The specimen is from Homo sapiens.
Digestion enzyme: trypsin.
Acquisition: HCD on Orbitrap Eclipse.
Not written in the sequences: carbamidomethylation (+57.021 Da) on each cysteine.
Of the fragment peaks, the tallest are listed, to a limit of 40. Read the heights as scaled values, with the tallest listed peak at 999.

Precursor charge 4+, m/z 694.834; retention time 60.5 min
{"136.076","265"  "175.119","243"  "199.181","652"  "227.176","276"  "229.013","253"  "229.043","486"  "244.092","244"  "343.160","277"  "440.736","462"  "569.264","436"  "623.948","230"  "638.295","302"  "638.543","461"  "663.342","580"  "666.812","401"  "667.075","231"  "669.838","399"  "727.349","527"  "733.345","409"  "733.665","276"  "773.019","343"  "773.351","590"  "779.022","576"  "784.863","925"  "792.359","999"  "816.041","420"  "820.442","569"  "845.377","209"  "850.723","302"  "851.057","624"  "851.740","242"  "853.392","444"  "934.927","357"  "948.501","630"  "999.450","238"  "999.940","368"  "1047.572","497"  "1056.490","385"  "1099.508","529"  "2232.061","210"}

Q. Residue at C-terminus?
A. Arginine, symbol R.

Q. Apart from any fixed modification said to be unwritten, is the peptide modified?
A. No modification to report.

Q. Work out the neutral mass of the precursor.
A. From (m/z − 1.00728) × 4 we get 2775.307 Da.

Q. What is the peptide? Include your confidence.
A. LLSQHSIEYHDDELSELRGESYR
Confidence: 99%

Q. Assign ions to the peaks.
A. 136.076: imm(Y), 175.119: y1, 199.181: a2, 227.176: b2, 440.736: y7(2+), 569.264: y14(3+), 638.295: y21(4+), 638.543: y21(4+)+i, 669.838: y11(2+), 727.349: y12(2+), 733.345: y18(3+), 779.022: y19(3+), 784.863: y13(2+), 850.723: y21(3+), 851.057: y21(3+)+i, 853.392: y14(2+), 934.927: y15(2+), 999.450: y16(2+), 1099.508: y18(2+)